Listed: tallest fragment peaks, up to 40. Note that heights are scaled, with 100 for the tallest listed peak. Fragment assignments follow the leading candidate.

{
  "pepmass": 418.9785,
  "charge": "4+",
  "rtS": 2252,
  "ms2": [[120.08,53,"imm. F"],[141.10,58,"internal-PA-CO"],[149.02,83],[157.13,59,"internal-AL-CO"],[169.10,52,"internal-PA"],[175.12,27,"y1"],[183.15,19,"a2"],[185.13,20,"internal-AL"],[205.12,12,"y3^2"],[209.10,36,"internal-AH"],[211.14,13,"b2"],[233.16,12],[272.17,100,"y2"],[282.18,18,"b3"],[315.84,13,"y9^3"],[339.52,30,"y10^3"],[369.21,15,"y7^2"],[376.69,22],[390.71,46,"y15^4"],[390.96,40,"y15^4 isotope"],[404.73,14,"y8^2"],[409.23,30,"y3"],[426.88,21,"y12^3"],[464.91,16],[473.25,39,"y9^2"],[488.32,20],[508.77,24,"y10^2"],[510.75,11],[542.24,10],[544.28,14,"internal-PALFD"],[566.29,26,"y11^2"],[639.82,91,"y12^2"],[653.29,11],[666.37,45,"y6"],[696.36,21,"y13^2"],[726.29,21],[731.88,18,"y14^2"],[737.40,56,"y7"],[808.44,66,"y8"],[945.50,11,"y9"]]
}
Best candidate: LPALFDAHAAGSLHPR - high
Mods: none
Chemical formula: C76H117N23O20
Matched intensity: 84%
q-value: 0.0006
Protein: Glucose-6-phosphate 1-dehydrogenase (zwf2, Q0K136)
Position in protein: 35-50
Residues whose order the peaks leave open: G11-L13

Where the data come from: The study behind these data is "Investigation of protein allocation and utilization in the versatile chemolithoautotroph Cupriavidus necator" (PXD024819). The sample originates from Cupriavidus necator H16. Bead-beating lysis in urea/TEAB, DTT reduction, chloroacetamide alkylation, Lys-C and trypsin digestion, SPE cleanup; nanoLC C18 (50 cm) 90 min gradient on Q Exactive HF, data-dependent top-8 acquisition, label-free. Sample details: strain: H16 (DSM 428); genome: GCA_000009285.2; material: whole cells; setting: chemostat steady state; medium: minimal medium, ammonium limitation (fructose carbon source); dilution rate: 0.25 per hour. The proteins had been digested by trypsin. Spectra were acquired by HCD fragmentation; the instrument was Q Exactive HF.